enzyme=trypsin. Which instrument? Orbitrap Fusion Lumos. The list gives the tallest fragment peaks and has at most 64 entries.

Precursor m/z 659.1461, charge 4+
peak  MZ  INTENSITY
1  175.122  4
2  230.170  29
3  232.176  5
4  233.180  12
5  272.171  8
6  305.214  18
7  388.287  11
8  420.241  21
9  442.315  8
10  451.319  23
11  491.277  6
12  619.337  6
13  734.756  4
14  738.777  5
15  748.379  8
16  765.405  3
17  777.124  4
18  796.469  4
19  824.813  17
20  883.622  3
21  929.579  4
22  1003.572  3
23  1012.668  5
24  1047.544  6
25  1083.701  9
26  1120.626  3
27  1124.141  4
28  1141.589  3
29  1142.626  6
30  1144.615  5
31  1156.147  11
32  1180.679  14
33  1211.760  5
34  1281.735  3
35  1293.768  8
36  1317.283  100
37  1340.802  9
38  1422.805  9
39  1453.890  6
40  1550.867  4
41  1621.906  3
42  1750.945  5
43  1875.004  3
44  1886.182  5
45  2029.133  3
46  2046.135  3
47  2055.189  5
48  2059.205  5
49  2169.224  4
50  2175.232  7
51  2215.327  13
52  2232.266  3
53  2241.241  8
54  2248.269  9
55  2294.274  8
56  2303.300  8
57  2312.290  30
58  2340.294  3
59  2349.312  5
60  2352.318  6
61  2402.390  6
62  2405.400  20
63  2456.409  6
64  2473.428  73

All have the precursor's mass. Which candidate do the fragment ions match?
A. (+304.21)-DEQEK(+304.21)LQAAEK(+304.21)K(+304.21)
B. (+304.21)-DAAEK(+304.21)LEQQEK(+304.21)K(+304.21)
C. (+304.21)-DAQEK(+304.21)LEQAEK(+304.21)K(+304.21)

It's C: (+304.21)-DAQEK(+304.21)LEQAEK(+304.21)K(+304.21). Count of matched b and y ions: 10 for A, 9 for B and 20 for C.

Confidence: near certain, 99%
Ion assignments:
mz,ion
451.319,y1+
883.622,y2+
442.315,y2++
1012.668,y3+
1083.701,y4+
1211.760,y5+
1340.802,y6+
1453.890,y7+
1886.182,y8+
738.777,y11+++
420.241,b1+
491.277,b2+
619.337,b3+
748.379,b4+
1180.679,b5+
1293.768,b6+
1422.805,b7+
1550.867,b8+
1621.906,b9+
1750.945,b10+
1317.283,precursor++
305.214,tag ion